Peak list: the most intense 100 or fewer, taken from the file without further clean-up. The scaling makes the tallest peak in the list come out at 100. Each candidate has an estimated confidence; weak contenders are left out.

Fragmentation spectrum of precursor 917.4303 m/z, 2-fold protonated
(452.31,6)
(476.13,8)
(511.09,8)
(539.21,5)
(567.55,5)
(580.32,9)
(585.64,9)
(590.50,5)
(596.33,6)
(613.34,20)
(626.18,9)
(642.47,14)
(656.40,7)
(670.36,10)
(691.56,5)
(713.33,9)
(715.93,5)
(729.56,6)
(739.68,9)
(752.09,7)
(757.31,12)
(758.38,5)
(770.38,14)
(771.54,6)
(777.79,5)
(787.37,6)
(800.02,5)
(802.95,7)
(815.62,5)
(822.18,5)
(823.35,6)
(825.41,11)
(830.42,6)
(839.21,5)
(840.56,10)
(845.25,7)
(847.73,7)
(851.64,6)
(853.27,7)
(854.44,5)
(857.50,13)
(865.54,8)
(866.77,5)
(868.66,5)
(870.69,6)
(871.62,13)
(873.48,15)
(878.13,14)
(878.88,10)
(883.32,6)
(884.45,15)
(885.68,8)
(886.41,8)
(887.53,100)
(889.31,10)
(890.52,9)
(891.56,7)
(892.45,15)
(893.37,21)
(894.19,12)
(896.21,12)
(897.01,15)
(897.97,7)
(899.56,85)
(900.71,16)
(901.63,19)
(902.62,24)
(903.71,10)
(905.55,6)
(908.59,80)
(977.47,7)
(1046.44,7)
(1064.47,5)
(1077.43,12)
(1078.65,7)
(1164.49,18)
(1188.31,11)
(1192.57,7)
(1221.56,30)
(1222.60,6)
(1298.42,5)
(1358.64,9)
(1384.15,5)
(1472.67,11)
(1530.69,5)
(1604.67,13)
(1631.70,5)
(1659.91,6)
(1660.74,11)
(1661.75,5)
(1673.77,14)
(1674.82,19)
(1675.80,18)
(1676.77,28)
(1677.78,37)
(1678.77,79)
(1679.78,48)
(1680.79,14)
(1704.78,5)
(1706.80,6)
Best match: [TMTpro]-GGGHGSYGSGSSSGGYR
Posterior probability: 99%
Mods: a TMTpro tag on the N-terminus; From protein: Keratin, type II cytoskeletal 1 (KRT1, P04264); Location: 572-588; Neutral mass: 1832.846 Da; Termini: one end was not made by the enzyme; Residues the ladder does not order: Y7-G8, G14-Y16
Peaks accounted for:
| m/z | ion |
|---|---|
| 452.31 | y4 |
| 626.18 | y6 |
| 713.33 | y7 |
| 770.38 | y8 |
| 857.50 | y9 |
| 1077.43 | y11 |
| 1164.49 | y12 |
| 1221.56 | y13 |
| 1358.64 | y14 |
| 1472.67 | y16 |
| 476.13 | b3 |
| 613.34 | b4 |
| 670.36 | b5 |
| 757.31 | b6 |
| 977.47 | b8 |
| 1064.47 | b9 |
| 1659.91 | b16 |
| 902.62 | b7-H2O |
| 1046.44 | b9-H2O |
| 642.47 | a5 |
| 729.56 | a6 |
| 892.45 | a7 |
| 908.59 | prec-H2O++ |
| 758.38 | b6 13C |
| 771.54 | y8 13C |
| 903.71 | b7-H2O 13C |
| 1222.60 | y13 13C |

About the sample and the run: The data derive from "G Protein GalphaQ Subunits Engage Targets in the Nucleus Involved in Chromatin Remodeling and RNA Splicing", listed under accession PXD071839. Species: Homo sapiens. Sample details: strain: HEK293A; material: cells; extract: streptavidin pulldown of biotinylated proteins; multiplexed conditions: Galphaq(Q209L)-TurboID, Galphaq(wild type)-TurboID, TurboID-CaaX control. The enzyme used for digestion was trypsin. Spectra from Orbitrap Fusion, fragmentation method CID. MS2 resolution: low (0.5 m/z tolerance).